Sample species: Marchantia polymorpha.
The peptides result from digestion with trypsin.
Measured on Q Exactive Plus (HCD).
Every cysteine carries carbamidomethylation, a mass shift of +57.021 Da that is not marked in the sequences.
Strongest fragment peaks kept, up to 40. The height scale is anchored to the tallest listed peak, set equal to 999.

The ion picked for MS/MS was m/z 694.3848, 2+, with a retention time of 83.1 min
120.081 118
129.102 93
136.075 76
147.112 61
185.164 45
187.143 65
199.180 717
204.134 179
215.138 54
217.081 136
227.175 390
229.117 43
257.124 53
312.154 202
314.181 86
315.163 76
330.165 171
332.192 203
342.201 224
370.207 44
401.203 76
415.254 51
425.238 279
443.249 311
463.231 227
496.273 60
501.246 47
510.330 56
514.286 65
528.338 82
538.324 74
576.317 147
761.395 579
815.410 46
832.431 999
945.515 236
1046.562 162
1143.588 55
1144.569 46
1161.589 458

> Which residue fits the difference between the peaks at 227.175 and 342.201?
Observed 115.026, residue mass 115.027, matched to aspartate (D).

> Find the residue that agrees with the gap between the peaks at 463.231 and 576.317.
For a gap of 113.086, the match is leucine or isoleucine (L/I), with residue mass 113.084.

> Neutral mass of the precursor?
1386.755 Da, the result of (m/z minus 1.00728) times 2.

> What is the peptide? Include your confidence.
{"LLDTIAGQLMQGK": "very strong, 99%"}

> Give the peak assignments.
mz,ion
129.102,y1-H2O
147.112,y1
187.143,TI-CO internal
199.180,a2
204.134,y2
215.138,TI internal
217.081,DT internal
227.175,b2
229.117,LD internal
257.124,AGQ internal
312.154,LDT-H2O internal
314.181,y3-H2O
315.163,y3-NH3
330.165,LDT internal
332.192,y3
342.201,b3
370.207,IAGQ internal
401.203,DTIA internal
415.254,a4
425.238,b4-H2O
443.249,b4
463.231,y4
501.246,QLMQ internal
538.324,b5-H2O
576.317,y5
761.395,y7
815.410,y8-NH3
832.431,y8
945.515,y9
1046.562,y10
1143.588,y11-H2O
1144.569,y11-NH3
1161.589,y11

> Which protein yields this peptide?
indole-3-glycerol-phosphate synthase (AXG93_4625s1110, A0A176VV28), residues 93 to 105.

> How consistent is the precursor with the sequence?
From the calculated m/z, 694.3843, an error of +0.7 ppm follows.

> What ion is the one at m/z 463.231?
The signal at m/z 463.231 corresponds to y4, namely the last 4 residues (MQGK), charge 1+.

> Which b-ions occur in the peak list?
b2, b3 and b4.